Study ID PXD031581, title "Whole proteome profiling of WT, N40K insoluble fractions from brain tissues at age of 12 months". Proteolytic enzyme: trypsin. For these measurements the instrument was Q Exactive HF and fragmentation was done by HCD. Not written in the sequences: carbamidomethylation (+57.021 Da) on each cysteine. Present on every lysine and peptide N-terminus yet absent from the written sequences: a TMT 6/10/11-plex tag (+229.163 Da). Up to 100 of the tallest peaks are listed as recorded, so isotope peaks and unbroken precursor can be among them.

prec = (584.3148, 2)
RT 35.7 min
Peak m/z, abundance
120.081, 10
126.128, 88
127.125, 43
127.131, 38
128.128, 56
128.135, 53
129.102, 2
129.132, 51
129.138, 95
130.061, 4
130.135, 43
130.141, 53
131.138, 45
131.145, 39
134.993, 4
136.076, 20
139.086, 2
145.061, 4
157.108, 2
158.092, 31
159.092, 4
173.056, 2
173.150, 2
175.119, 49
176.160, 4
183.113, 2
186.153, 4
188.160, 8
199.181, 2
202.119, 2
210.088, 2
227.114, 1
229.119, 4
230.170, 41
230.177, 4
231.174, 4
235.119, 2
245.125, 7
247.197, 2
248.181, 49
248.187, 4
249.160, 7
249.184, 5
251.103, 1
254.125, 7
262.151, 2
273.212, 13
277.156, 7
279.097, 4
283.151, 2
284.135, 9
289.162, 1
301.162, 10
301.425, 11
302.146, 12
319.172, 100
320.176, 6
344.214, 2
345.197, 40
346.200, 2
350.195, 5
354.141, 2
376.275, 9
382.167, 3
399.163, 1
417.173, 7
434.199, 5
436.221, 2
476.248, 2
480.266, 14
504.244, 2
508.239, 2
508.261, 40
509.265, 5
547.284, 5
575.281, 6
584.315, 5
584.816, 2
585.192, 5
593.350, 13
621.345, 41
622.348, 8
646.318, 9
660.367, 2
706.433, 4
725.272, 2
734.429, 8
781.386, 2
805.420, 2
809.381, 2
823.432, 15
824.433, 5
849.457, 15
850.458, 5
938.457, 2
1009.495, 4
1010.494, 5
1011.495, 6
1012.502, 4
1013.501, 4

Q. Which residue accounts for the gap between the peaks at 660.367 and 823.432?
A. Between the peaks lies a gap of 163.065, matching tyrosine (Y), for which the residue mass is 163.063.

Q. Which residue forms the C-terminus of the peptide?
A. R (arginine).

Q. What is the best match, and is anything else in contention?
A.
* DYLIDGSR | 99%

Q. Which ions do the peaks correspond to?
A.
y3	319.17
tag reporter	129.14
tag reporter	126.13
tag reporter	128.13
tag reporter	128.14
tag reporter	130.14
tag reporter	129.13
y1	175.12
tag reporter	131.14
tag reporter	127.13
tag reporter	130.14
cleaved tag	230.17
b3	621.35
b1	345.20
b2	508.26
tag reporter	131.15
tag reporter	127.13
y1-NH3	158.09
immonium Y	136.08
y7	823.43
b5	849.46
a2	480.27
a3	593.35
y3-NH3	302.15
y3-H2O	301.16
b4	734.43
b3 isotope	622.35
y2-NH3	245.13
YL internal	277.16
y4-NH3	417.17
YL-CO internal	249.16
y3 isotope	320.18
y7 isotope	824.43
b2 isotope	509.27
y4	434.20
p²⁺	584.32
b5 isotope	850.46
y5	547.28
ID internal	229.12
GS internal	145.06
a4	706.43
cleaved tag isotope	231.17
DG internal	173.06
b1 isotope	346.20
y1-H2O	157.11
y7-H2O	805.42
y6	660.37
y2	262.15
p²⁺ isotope	584.82

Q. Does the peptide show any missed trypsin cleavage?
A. None present.